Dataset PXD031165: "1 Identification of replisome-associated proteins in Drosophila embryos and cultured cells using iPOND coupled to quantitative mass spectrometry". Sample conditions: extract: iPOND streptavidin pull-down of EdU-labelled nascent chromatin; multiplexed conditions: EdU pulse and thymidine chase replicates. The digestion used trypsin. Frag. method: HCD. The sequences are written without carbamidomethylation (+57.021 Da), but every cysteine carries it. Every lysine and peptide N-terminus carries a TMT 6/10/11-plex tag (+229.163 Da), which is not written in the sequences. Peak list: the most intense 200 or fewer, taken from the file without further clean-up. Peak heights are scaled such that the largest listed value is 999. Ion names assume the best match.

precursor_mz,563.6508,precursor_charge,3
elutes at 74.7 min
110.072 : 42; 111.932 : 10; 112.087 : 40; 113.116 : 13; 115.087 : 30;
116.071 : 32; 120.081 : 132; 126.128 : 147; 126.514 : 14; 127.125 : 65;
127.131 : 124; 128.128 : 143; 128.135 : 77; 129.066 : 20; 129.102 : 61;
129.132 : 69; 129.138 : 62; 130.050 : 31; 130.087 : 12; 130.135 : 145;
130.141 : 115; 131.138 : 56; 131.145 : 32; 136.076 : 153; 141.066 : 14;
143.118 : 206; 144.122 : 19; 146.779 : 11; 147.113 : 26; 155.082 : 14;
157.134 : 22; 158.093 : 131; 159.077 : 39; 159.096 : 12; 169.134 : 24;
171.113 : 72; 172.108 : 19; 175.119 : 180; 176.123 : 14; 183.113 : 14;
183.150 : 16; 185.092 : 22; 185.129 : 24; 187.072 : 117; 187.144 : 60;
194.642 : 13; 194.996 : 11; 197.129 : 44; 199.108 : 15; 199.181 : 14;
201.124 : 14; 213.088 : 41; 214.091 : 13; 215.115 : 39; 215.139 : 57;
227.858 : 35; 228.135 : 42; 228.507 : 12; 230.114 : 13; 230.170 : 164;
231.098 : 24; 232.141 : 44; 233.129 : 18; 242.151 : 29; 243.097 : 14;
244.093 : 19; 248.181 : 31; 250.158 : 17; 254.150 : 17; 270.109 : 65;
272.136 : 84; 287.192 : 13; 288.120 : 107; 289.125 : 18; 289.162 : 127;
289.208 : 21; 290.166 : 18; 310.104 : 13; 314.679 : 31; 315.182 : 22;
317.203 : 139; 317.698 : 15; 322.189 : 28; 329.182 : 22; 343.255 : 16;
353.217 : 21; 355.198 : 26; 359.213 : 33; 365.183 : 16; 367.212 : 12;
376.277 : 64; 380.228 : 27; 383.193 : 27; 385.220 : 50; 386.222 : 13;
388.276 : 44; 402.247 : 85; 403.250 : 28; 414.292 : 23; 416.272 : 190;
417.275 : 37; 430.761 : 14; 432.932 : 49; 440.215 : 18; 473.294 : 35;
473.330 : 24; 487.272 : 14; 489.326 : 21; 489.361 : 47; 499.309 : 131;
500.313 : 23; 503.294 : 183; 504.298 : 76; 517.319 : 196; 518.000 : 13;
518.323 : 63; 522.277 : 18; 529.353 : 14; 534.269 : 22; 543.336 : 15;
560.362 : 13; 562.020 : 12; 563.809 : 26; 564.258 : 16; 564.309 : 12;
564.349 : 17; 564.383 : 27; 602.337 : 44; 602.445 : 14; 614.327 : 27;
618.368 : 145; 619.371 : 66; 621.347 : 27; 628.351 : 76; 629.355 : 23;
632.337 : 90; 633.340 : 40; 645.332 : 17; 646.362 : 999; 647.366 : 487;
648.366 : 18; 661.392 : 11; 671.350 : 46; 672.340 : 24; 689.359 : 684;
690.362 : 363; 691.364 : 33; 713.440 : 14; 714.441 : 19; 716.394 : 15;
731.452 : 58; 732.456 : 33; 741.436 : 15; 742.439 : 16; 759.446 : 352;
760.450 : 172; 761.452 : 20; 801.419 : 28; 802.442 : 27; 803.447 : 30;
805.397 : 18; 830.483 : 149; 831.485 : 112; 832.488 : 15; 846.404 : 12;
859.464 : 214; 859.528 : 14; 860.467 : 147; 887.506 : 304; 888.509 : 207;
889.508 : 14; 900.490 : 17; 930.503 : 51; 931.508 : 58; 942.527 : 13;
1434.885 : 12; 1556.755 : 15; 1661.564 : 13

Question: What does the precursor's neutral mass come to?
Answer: 1687.931 Da, from (m/z − 1.00728) × 3.

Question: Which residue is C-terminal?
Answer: R, arginine.

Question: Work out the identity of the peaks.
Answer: [(175.119, "y1"), (232.141, "y2"), (289.162, "y3"), (402.247, "y4"), (503.294, "y5"), (632.337, "y6"), (689.359, "y7"), (802.442, "y8"), (859.464, "y9"), (930.503, "y10"), (317.203, "b1"), (416.272, "b2"), (517.319, "b3"), (646.362, "b4"), (759.446, "b5"), (830.483, "b6"), (887.506, "b7"), (158.093, "y1-NH3"), (215.115, "y2-NH3"), (272.136, "y3-NH3"), (385.220, "y4-NH3"), (614.327, "y6-H2O"), (671.350, "y7-H2O"), (499.309, "b3-H2O"), (628.351, "b4-H2O"), (741.436, "b5-H2O"), (289.208, "a1"), (388.276, "a2"), (489.326, "a3"), (618.368, "a4"), (731.452, "a5"), (129.066, "internal AG"), (143.118, "internal GI-CO"), (157.134, "internal LA-CO"), (159.077, "internal GE-CO"), (171.113, "internal GI"), (183.113, "internal VT-H2O"), (185.129, "internal LA"), (187.072, "internal GE"), (187.144, "internal TL-CO"), (197.129, "internal TL-H2O"), (201.124, "internal VT"), (213.088, "internal TE-H2O"), (215.139, "internal TL"), (228.135, "internal GIG"), (231.098, "internal TE"), (242.151, "internal LAG"), (270.109, "internal GET-H2O"), (288.120, "internal GET"), (329.182, "internal TLGG"), (112.087, "Imm-R-NH3"), (230.170, "tag ion"), (126.128, "reporter ion"), (127.125, "reporter ion"), (127.131, "reporter ion"), (128.128, "reporter ion"), (128.135, "reporter ion"), (129.132, "reporter ion"), (129.138, "reporter ion"), (130.135, "reporter ion"), (130.141, "reporter ion"), (131.138, "reporter ion"), (131.145, "reporter ion"), (144.122, "internal GI-CO 13C"), (159.096, "y1-NH3 13C"), (176.123, "y1 13C"), (214.091, "internal TE-H2O 13C"), (289.125, "internal GET 13C"), (290.166, "y3 13C"), (386.222, "y4-NH3 13C"), (403.250, "y4 13C"), (417.275, "b2 13C"), (500.313, "b3-H2O 13C"), (504.298, "y5 13C"), (518.323, "b3 13C"), (619.371, "a4 13C"), (629.355, "b4-H2O 13C"), (633.340, "y6 13C"), (647.366, "b4 13C"), (648.366, "b4 13C2"), (690.362, "y7 13C"), (691.364, "y7 13C2"), (732.456, "a5 13C"), (760.450, "b5 13C"), (761.452, "b5 13C2"), (831.485, "b6 13C"), (832.488, "b6 13C2"), (860.467, "y9 13C"), (888.509, "b7 13C"), (889.508, "b7 13C2"), (931.508, "y10 13C")]

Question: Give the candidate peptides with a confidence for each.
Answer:
1. SVTELAGIGETLGGR | high, 99%

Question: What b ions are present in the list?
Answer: b1, b2, b3, b4, b5, b6 and b7.

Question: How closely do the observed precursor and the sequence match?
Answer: The m/z calculates to 563.6509, so the error is -0.1 ppm.

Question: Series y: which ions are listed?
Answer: y1, y2, y3, y4, y5, y6, y7, y8, y9 and y10.